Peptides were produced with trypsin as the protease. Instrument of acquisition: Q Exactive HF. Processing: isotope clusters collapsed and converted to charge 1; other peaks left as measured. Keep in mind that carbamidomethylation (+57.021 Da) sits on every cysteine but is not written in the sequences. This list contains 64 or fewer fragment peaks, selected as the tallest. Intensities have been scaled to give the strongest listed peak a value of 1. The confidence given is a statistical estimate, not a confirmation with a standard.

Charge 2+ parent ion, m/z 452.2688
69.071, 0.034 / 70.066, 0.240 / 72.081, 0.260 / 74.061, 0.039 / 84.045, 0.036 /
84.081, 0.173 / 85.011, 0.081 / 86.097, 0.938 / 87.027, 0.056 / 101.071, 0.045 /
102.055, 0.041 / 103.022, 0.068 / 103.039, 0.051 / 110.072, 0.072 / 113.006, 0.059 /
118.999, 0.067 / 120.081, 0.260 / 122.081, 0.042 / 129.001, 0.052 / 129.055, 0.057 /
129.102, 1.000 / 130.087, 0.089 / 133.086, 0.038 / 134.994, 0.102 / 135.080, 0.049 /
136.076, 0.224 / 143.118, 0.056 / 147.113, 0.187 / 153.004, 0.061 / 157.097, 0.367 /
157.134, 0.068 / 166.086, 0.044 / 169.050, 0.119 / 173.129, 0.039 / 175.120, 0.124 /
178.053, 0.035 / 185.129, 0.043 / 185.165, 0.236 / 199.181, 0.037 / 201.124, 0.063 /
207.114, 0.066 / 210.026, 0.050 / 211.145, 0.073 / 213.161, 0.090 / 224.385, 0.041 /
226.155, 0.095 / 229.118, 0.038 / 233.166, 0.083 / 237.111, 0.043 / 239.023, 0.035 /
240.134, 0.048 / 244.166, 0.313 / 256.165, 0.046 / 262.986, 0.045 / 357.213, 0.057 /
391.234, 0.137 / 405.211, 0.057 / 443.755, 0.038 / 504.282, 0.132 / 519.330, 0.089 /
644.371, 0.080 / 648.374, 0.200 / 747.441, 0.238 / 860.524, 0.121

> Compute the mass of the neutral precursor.
Subtract 1.00728 from the m/z and multiply the result by 2: 902.523 Da.

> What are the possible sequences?
1. [+43.0058]-IVEKFPK [very likely]

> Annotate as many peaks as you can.
- immonium P, 70.066
- immonium V, 72.081
- immonium E-H2O, 84.045
- immonium K-NH3, 84.081
- immonium L/I, 86.097
- immonium E, 102.055
- immonium F, 120.081
- a(1), 129.102
- y(1)-NH3, 130.087
- y(1), 147.113
- b(1), 157.097
- internal VE-CO, 201.124
- y(2)-H2O, 226.155
- internal VE, 229.118
- y(2), 244.166
- b(2), 256.165
- a(3), 357.213
- y(3), 391.234
- internal EKF, 405.211
- prec-NH3++, 443.755
- internal VEKF, 504.282
- y(4), 519.330
- y(5), 648.374
- y(6), 747.441

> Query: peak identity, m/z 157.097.
The identity of the m/z 157.097 peak is b(1): the first residue (I), charge 1+.